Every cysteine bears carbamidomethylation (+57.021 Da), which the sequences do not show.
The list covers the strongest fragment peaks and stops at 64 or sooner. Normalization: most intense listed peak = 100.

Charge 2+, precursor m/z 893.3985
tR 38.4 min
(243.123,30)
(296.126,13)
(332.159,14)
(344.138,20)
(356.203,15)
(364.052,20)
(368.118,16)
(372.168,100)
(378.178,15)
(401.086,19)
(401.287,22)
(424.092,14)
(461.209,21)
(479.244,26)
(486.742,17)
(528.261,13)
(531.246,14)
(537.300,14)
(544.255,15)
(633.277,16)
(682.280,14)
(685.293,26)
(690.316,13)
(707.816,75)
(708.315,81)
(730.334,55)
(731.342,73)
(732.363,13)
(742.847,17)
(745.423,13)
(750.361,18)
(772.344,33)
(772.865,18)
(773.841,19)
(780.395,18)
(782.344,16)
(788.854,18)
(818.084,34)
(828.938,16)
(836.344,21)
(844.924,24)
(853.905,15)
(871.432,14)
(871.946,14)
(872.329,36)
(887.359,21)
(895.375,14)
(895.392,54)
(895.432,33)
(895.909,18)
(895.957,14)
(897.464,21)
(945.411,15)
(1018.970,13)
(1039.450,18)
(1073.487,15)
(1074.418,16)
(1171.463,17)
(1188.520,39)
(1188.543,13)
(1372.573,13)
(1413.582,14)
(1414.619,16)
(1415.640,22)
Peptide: ELEPESELEPEMEPK
Est. probability: 99%
PTMs: none
Chemical formula: C76H120N16O31S
Theoretical neutral mass: 1784.8026 Da
Precursor mass error: -11.3 ppm
Explained intensity: 29%
Backbone bonds with an ion: 8 of 14
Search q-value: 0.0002
Measured neutral mass: 1784.782 Da
Peak annotations: 372.168 b3, 486.742 y8 2+, 633.277 y5, 685.293 b6, 707.816 y12 2+, 708.315 y12 2+ isotope, 730.334 y6, 772.344 y13 2+, 1188.543 y10, 1413.582 b12, 1414.619 y12

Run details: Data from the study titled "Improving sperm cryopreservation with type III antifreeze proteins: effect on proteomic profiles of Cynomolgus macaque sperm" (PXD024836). Recorded for this sample: organism: Macaca fascicularis; material: sperm. Enzyme used for proteolysis: trypsin. The mass spectrometer was timsTOF Pro.